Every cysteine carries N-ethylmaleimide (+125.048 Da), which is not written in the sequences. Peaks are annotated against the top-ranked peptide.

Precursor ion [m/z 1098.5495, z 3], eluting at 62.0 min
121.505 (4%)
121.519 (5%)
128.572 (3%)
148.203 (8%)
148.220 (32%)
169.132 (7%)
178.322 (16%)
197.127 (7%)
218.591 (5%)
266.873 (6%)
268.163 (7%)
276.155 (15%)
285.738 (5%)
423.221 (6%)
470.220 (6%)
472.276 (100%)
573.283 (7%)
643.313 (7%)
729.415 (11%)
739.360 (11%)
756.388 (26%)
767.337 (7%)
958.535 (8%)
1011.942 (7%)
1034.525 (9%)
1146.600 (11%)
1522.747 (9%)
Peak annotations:
y_4 472.276
b_8 756.388
y_2 276.155
y_11 1146.600
b_8-NH3 739.360
y_7 729.415
b_16 1522.747
internal-PV-CO 169.132
internal-PVA 268.163
internal-PV 197.127
internal-PEPV 423.221
Match: LLSGENAAPEPVASDAPVAADATSTTQTGVPVEK
Est. probability: 0.60
Neutral mass: 3292.627 Da

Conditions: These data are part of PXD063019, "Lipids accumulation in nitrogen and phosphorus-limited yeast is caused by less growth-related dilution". Species listed for the study: Yarrowia lipolytica and Rhodotorula toruloides. Conditions of this sample: strain: IFO0880; material: cells; method: label-free data-dependent acquisition, Orbitrap Fusion Lumos. Enzyme: trypsin. The spectra were recorded with HCD fragmentation.